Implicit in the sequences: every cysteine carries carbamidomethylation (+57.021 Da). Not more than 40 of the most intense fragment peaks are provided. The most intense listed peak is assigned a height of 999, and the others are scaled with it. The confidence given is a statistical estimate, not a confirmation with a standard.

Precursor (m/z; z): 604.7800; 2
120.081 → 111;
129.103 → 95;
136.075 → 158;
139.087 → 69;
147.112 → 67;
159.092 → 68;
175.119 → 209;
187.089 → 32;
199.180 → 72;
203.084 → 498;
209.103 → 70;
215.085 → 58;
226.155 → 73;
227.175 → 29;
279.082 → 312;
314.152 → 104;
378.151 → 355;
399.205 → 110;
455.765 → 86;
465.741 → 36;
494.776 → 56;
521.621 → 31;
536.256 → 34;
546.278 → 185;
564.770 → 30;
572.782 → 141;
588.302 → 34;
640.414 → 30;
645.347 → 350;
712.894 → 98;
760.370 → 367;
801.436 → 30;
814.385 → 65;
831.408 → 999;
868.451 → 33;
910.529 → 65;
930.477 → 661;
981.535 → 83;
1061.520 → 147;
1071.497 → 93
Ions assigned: y7 at 831.408, y8 at 930.477, y6 at 760.370, b3 at 378.151, y5 at 645.347, b2 at 279.082, y1 at 175.119, y4 at 546.278, y9 at 1061.520, prec-64^2+ at 572.782, imm(F) at 120.081, y3 at 399.205, b3-64 at 314.152, y7-17 at 814.385, b2-64 at 215.085, y8^2+ at 465.741
Possible peptides:
  M[Oxidation]MVADVFSHR (very likely)
Modified residues: oxidation on M1
Molecular formula: C51H81N15O15S2
Calculated monoisotopic mass: 1207.5478 Da
Error: -1.9 ppm
Explained intensity: 68%
Cleavages seen: 8 of 9
Precursor neutral mass: 1207.545 Da

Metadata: The sample comes from Homo sapiens. Conditions of this sample: run type: fraction series; strain: HEK293; material: cells; fraction: 15. The proteins were cleaved with trypsin. MS2 fragmentation method: HCD.